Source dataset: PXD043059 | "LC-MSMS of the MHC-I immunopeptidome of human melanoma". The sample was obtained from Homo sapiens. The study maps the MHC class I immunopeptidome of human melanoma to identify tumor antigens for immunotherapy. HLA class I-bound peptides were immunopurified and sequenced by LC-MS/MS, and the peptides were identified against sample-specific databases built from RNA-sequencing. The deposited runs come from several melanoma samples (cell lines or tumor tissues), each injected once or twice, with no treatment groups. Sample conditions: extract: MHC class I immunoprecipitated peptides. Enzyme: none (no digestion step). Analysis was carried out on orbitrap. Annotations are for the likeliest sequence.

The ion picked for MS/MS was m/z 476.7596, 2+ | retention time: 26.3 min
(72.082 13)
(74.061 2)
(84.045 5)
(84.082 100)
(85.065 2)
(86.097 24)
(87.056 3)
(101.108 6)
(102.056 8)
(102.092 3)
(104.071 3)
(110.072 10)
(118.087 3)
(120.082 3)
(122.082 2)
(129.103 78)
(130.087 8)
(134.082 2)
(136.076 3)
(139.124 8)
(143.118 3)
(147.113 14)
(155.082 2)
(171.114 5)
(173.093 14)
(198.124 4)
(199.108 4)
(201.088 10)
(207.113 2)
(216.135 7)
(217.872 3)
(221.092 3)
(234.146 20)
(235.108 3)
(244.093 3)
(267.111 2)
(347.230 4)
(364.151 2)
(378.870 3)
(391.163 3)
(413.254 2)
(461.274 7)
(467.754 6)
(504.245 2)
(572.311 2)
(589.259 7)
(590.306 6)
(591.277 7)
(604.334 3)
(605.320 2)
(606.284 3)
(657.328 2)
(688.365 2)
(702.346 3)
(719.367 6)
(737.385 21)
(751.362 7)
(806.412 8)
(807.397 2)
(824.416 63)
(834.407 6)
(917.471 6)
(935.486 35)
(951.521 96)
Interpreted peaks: 147.11 = y1; 234.15 = y2; 347.23 = y3; 461.27 = y4; 737.39 = y6; 824.42 = y7; 216.14 = b2; 606.28 = b5; 719.37 = b6; 806.41 = b7; 129.10 = y1-H2O; 130.09 = y1-NH3; 572.31 = y5-H2O; 807.40 = y7-NH3; 198.12 = b2-H2O; 199.11 = b2-NH3; 589.26 = b5-NH3; 702.35 = b6-NH3; 101.11 = a1; 467.75 = precursor-H2O++; 364.15 = int SFE; 391.16 = int FEN; 504.25 = int FENI; 84.05 = imm(E-H2O); 84.08 = imm(K-NH3); 86.10 = imm(L/I); 87.06 = imm(N); 102.06 = imm(E); 120.08 = imm(F)
Peptide: KSFENISK (near certain)
PTMs: none; Theoretical neutral mass: 951.5025 Da; Matched intensity: 60%; Backbone bonds with an ion: 6 of 7; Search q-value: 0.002; Organism: Homo sapiens; Observed mass: 951.505 Da